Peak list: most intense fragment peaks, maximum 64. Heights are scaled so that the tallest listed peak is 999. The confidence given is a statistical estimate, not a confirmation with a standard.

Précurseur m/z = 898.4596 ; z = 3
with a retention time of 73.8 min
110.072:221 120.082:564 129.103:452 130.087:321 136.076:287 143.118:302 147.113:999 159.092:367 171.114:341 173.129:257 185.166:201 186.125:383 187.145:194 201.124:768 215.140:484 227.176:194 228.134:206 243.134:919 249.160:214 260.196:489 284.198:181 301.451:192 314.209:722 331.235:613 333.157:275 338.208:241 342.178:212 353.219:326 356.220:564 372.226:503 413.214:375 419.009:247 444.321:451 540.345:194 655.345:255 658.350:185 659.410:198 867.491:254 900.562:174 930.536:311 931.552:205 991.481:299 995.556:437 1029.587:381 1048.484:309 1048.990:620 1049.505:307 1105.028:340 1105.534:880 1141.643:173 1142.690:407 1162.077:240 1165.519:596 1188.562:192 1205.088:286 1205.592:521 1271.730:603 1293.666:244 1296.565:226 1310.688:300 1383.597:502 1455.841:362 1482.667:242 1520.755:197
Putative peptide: ELLLAGPDSTQEESEVQM[Oxidation]YLLALK
Estimated probability: 0.90
Not ruled out: none
Chemical formula: C118H193N27O42S
Calculated monoisotopic mass: 2692.3517 Da
Intensity explained: 38%
Organism: Danio rerio
Fragment annotation: y1-18 (129.103) | y1-17 (130.087) | imm Y (136.076) | y1 (147.113) | a2 (215.140) | b2 (243.134) | y2 (260.196) | y3-17 (314.209) | y3 (331.235) | b3-18 (338.208) | b3 (356.220) | y4 (444.321) | b5 (540.345) | y7 (867.491) | y17-18(2+) (991.481) | y8 (995.556) | y18(2+) (1048.990) | y11-17 (1293.666) | y11 (1310.688)
Probable second peptide in the scan: SLLVSMGMEDVFDPQK, 2+, precursor 898.44. Ions: b2 (201.124) | y3 (372.226) | y10 (1165.519) | y11 (1296.565) | y12 (1383.597) | y13 (1482.667)

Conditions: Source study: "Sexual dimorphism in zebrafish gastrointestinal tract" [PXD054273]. The biological material was derived from Danio rerio. Experimental condition: material: gastrointestinal tract. Protease used: trypsin. Instrument used: Q Exactive HF. Fragmentation used: HCD.